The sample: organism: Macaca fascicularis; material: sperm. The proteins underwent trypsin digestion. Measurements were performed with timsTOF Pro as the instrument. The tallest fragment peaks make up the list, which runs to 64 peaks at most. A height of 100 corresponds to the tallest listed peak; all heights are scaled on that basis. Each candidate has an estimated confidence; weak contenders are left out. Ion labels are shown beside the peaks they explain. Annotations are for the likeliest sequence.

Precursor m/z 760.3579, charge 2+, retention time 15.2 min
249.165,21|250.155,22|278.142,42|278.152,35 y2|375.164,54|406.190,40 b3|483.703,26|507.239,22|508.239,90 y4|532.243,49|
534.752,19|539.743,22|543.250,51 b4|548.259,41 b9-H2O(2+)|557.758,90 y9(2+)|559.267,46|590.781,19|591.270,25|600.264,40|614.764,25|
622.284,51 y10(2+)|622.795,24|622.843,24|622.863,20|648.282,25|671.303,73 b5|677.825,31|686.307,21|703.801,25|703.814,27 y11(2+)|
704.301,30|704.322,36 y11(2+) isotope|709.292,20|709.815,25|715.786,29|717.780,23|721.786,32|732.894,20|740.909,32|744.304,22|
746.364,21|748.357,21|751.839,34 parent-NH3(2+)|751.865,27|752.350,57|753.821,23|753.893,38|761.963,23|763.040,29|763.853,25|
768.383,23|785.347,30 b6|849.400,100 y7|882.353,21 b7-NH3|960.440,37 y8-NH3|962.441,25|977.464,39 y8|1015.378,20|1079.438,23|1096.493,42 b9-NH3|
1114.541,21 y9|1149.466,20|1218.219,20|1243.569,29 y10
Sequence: LYEHQNNLTEMK (0.99)
Chemical formula: C65H102N18O22S; Share of listed intensity explained: 42%; Backbone bonds with an ion: 8 of 11